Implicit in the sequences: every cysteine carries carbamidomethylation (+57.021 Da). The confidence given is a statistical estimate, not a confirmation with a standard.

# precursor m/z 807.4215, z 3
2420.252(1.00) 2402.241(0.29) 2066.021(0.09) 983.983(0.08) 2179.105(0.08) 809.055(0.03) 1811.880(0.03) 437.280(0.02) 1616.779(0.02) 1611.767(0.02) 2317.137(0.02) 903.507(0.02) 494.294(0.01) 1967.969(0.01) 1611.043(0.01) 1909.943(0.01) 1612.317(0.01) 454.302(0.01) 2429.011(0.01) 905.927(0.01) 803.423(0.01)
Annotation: 905.927 = y14++, 1909.943 = y15+, 983.983 = y16++, 2066.021 = y17+, 2179.105 = y18+, 454.302 = b4+, 437.280 = b4-NH3+, 494.294 = b5-NH3+, 2420.252 = parent+
Call: QLIVGVNK(gg)M(ox)DSTEPPYSQKR (0.25); alternatively QLIVGVNKM(ox)DSTEPPYSQK(gg)R (0.10)
Same sequence; the site is what is uncertain.

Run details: The biological material was derived from Mus musculus. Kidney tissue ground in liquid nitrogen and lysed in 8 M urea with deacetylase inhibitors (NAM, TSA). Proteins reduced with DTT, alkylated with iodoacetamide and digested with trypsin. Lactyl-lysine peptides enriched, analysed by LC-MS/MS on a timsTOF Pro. Sample details: material: kidney. Protein cleavage by trypsin. Acquisition was done on timsTOF Pro. Where isotope peaks gave a fragment's charge, it was converted to its singly charged m/z.